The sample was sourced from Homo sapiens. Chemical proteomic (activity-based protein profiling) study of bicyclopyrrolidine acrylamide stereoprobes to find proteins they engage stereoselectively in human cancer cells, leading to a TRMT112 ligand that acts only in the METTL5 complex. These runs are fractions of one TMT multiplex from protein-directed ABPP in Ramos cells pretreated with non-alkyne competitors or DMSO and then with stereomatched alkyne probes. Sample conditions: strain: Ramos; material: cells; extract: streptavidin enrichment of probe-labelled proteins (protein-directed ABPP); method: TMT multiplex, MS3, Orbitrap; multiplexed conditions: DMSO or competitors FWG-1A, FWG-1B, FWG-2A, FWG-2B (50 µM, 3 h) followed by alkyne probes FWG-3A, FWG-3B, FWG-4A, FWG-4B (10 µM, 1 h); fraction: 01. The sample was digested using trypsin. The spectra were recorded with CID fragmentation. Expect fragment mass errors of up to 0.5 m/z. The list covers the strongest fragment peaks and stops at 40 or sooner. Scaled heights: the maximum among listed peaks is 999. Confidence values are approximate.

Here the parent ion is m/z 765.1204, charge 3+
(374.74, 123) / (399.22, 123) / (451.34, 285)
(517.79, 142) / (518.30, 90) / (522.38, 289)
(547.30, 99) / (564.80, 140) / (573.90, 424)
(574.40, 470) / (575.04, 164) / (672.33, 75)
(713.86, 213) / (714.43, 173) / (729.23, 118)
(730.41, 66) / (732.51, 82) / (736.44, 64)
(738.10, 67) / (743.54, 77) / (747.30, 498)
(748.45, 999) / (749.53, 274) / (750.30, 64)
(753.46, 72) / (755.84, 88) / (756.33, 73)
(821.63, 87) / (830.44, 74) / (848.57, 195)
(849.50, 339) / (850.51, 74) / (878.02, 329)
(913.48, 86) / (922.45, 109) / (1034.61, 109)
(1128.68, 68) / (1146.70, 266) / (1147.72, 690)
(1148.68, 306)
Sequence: (+304.21)-VLPSFWIPSLTPEAK(+304.21)
Match confidence: 99%
Runners-up: none
Elemental formula: C98[13C]14H175N19[15N]4O27 | Calculated monoisotopic mass: 2292.3379 Da | Precursor mass error: +0.6 ppm | Intensity explained: 59% | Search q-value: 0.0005 | Source protein: Nitric oxide synthase-interacting protein (NOSIP, Q9Y314) | Location: 158-172 | Measured neutral mass: 2292.339 Da | Order not fixed by the main ion series: V1-F5, P8-L10, P12-E13
Ions assigned:
(374.74, 123) (y4++) / (399.22, 123) (none) / (451.34, 285) (y1+)
(517.79, 142) (b6++) / (518.30, 90) (none) / (522.38, 289) (y2+)
(547.30, 99) (none) / (564.80, 140) (none) / (573.90, 424) (y8++)
(574.40, 470) (none) / (575.04, 164) (none) / (672.33, 75) (none)
(713.86, 213) (none) / (714.43, 173) (none) / (729.23, 118) (none)
(730.41, 66) (none) / (732.51, 82) (none) / (736.44, 64) (none)
(738.10, 67) (none) / (743.54, 77) (none) / (747.30, 498) (none)
(748.45, 999) (y4+) / (749.53, 274) (y4+ isotope) / (750.30, 64) (none)
(753.46, 72) (none) / (755.84, 88) (none) / (756.33, 73) (none)
(821.63, 87) (none) / (830.44, 74) (b5-H2O+) / (848.57, 195) (b5+)
(849.50, 339) (y5+) / (850.51, 74) (y5+ isotope) / (878.02, 329) (none)
(913.48, 86) (none) / (922.45, 109) (b14++) / (1034.61, 109) (b6+)
(1128.68, 68) (y8-H2O+) / (1146.70, 266) (y8+) / (1147.72, 690) (b7+)
(1148.68, 306) (b7+ isotope)